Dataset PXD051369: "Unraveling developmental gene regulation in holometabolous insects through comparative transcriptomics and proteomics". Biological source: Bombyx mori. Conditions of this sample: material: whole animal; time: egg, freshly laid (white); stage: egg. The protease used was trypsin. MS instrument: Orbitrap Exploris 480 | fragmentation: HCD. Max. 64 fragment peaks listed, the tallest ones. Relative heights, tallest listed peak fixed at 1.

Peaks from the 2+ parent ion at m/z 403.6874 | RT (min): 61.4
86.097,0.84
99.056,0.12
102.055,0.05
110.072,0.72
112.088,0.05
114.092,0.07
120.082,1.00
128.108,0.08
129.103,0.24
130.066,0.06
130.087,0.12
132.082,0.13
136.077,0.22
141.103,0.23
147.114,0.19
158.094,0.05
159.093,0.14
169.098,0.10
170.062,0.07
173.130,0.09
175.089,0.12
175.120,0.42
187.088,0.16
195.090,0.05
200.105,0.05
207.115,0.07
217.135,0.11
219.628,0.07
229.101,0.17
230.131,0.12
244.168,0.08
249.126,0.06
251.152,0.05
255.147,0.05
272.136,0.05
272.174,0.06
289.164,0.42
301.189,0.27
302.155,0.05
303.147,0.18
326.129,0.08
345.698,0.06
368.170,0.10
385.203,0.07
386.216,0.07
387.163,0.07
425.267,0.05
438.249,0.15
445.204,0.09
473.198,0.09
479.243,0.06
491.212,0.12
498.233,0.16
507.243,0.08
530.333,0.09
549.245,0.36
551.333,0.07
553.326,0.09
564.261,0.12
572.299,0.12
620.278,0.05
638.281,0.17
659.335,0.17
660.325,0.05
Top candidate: APFGMHF
Assignment confidence: leaning
Could also be: none close
Ion assignments: 110.072: imm. H, 120.082: imm. F, 141.103: a2, 169.098: b2, 303.147: y2, 326.129: int GMH, 368.170: y6++, 473.198: y4-H2O, 491.212: y4, 638.281: y5